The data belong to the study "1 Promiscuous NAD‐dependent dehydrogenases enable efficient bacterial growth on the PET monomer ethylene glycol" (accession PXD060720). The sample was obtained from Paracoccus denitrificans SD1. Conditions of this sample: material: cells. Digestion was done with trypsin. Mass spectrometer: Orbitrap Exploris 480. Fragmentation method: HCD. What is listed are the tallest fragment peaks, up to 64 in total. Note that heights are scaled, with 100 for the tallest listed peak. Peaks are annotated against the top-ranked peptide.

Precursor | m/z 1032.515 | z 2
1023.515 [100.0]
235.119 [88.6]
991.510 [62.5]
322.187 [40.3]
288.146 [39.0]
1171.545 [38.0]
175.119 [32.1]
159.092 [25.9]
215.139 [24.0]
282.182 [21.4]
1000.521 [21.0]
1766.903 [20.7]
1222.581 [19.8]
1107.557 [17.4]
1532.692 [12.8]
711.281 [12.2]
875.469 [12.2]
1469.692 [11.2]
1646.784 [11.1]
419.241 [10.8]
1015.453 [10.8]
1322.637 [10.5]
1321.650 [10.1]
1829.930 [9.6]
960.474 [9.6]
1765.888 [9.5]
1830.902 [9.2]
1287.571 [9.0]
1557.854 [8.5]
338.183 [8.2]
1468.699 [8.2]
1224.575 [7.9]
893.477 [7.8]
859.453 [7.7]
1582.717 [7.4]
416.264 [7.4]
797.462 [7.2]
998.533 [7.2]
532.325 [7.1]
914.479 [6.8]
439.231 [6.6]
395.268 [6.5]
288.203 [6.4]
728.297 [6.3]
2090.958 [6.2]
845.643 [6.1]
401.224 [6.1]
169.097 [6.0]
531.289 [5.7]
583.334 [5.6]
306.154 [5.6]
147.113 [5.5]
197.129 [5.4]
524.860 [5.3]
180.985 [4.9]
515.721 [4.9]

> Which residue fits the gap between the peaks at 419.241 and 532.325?
Taking the difference yields 113.084, in agreement with leucine or isoleucine (L/I), residue mass 113.084.

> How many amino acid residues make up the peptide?
Peptide length = 19 residues.

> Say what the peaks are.
* 175.119 = y1 +R
* 322.187 = y2 +F
* 728.297 = y6
* 1015.453 = y9 +SSI
* 1171.545 = y11 +GV
* 1532.692 = y14 +FVD
* 1829.930 = y17 +ALL
* 235.119 = b2 +HP
* 306.154 = b3 +A
* 419.241 = b4 +L
* 532.325 = b5 +L
* 893.477 = b8 +FVD
* 711.281 = y6-NH3
* 1468.699 = y14-CH4SO
* 288.146 = b3-H2O
* 401.224 = b4-H2O
* 875.469 = b8-H2O
* 1000.521 = p-CH4SO++
* 1023.515 = p-H2O++
* 169.097 = int. PA
* 282.182 = int. PAL
* 395.268 = int. PALL
* 1469.692 = y14-CH4SO M+1

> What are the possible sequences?
HPALLFVDGVSSIGSM[+15.9949]DFR
Probability: 99%

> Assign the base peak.
What appears at m/z 1023.515 is p-H2O++, namely the whole peptide after loss of water.

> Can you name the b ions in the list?
b2, b3, b4, b5 and b8.

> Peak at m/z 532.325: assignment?
You are looking at b5 at m/z 532.325, which corresponds to the first 5 residues (HPALL), charge 1+.